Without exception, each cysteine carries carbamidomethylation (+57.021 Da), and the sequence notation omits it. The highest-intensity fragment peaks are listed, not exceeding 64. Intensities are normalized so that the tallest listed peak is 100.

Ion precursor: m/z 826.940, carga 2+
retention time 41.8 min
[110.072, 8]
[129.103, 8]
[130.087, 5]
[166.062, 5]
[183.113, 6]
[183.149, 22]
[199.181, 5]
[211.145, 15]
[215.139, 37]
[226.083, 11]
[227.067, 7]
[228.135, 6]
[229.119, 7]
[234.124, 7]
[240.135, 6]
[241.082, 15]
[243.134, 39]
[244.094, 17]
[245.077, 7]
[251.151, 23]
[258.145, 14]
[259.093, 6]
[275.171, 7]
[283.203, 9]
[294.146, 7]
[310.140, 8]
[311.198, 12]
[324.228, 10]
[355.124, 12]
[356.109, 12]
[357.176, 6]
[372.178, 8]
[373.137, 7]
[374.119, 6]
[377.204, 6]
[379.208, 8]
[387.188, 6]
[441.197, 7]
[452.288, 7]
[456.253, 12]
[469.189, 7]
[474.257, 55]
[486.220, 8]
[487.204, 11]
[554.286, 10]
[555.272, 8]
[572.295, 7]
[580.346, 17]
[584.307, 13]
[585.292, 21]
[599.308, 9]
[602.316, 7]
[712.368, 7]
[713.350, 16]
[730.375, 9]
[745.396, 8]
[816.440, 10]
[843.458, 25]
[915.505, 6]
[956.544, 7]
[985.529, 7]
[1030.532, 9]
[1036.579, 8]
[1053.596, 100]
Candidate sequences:
  LEEN[+0.9840]LPILQQPTEK - 0.95
Mods: deamidation on N4; Theoretical neutral mass: 1651.8669 Da; Explained intensity: 66%; Bonds covered: 10 of 13; From protein: Perilipin-3 (PLIN3, O60664); Residues: 103-116; Organism: Homo sapiens; Neutral mass: 1651.865 Da; Order not shown by the fragments: L1-E2, T12-K14
Explained peaks:
[110.072, 8] unassigned
[129.103, 8] y1-H2O+
[130.087, 5] y1-NH3+
[166.062, 5] unassigned
[183.113, 6] unassigned
[183.149, 22] int. LP-CO
[199.181, 5] unassigned
[211.145, 15] int. LP
[215.139, 37] a2+
[226.083, 11] unassigned
[227.067, 7] int. EN[+0.9840]-H2O
[228.135, 6] unassigned
[229.119, 7] int. N[+0.9840]L
[234.124, 7] unassigned
[240.135, 6] unassigned
[241.082, 15] int. EE-H2O
[243.134, 39] b2+
[244.094, 17] unassigned
[245.077, 7] int. EN[+0.9840]
[251.151, 23] unassigned
[258.145, 14] y2-H2O+
[259.093, 6] int. EE
[275.171, 7] unassigned
[283.203, 9] unassigned
[294.146, 7] unassigned
[310.140, 8] unassigned
[311.198, 12] unassigned
[324.228, 10] int. LPI
[355.124, 12] unassigned
[356.109, 12] int. EEN[+0.9840]-H2O
[357.176, 6] unassigned
[372.178, 8] b3+
[373.137, 7] unassigned
[374.119, 6] int. EEN[+0.9840]
[377.204, 6] y3+
[379.208, 8] unassigned
[387.188, 6] unassigned
[441.197, 7] unassigned
[452.288, 7] int. PILQ
[456.253, 12] unassigned
[469.189, 7] b4-H2O+
[474.257, 55] y4+
[486.220, 8] unassigned
[487.204, 11] b4+
[554.286, 10] unassigned
[555.272, 8] unassigned
[572.295, 7] unassigned
[580.346, 17] int. PILQQ
[584.307, 13] y5-H2O+
[585.292, 21] y5-NH3+
[599.308, 9] unassigned
[602.316, 7] y5+
[712.368, 7] y6-H2O+
[713.350, 16] y6-NH3+
[730.375, 9] y6+
[745.396, 8] unassigned
[816.440, 10] unassigned
[843.458, 25] y7+
[915.505, 6] unassigned
[956.544, 7] y8+
[985.529, 7] unassigned
[1030.532, 9] unassigned
[1036.579, 8] y9-NH3+
[1053.596, 100] y9+

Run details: Sample source (organism): Homo sapiens. Proteins were proteolysed with trypsin. These are HCD spectra.